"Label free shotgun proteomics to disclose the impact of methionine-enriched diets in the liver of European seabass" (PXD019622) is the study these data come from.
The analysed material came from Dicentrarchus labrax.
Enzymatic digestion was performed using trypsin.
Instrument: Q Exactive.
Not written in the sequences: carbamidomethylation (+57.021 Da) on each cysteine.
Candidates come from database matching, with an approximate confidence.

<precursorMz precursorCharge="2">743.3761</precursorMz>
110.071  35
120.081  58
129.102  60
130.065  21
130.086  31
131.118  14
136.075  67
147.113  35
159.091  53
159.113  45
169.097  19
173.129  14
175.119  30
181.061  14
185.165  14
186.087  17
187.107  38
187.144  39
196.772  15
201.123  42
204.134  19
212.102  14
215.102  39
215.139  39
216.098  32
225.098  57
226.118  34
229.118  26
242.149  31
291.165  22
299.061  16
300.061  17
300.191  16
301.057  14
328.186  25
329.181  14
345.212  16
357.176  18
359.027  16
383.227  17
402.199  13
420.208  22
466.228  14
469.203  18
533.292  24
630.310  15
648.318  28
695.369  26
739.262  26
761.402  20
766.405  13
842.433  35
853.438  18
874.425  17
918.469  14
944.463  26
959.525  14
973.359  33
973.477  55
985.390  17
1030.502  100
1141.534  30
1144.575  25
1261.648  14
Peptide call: VDIQGPDIDIEGSK 99%
Modified residues: none
Precursor error: +1.2 ppm
Matched intensity: 34%
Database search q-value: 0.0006
Source protein: PDZ domain-containing protein (A0A8P4KK15)
Taxon: Dicentrarchus labrax
Observed mass: 1484.738 Da
Peak identities:
110.071  35 [unknown]
120.081  58 [unknown]
129.102  60 [y1-18]
130.065  21 [unknown]
130.086  31 [y1-17]
131.118  14 [unknown]
136.075  67 [unknown]
147.113  35 [y1]
159.091  53 [unknown]
159.113  45 [unknown]
169.097  19 [unknown]
173.129  14 [unknown]
175.119  30 [unknown]
181.061  14 [unknown]
185.165  14 [unknown]
186.087  17 [unknown]
187.107  38 [a2]
187.144  39 [unknown]
196.772  15 [unknown]
201.123  42 [unknown]
204.134  19 [unknown]
212.102  14 [unknown]
215.102  39 [b2]
215.139  39 [unknown]
216.098  32 [unknown]
225.098  57 [unknown]
226.118  34 [unknown]
229.118  26 [unknown]
242.149  31 [unknown]
291.165  22 [y3]
299.061  16 [unknown]
300.061  17 [unknown]
300.191  16 [a3]
301.057  14 [unknown]
328.186  25 [b3]
329.181  14 [unknown]
345.212  16 [unknown]
357.176  18 [internal-DIQ]
359.027  16 [unknown]
383.227  17 [unknown]
402.199  13 [y4-18]
420.208  22 [y4]
466.228  14 [unknown]
469.203  18 [unknown]
533.292  24 [y5]
630.310  15 [y6-18]
648.318  28 [y6]
695.369  26 [unknown]
739.262  26 [unknown]
761.402  20 [y7]
766.405  13 [unknown]
842.433  35 [unknown]
853.438  18 [unknown]
874.425  17 [unknown]
918.469  14 [unknown]
944.463  26 [unknown]
959.525  14 [unknown]
973.359  33 [unknown]
973.477  55 [y9]
985.390  17 [unknown]
1030.502  100 [y10]
1141.534  30 [y11-17]
1144.575  25 [unknown]
1261.648  14 [unknown]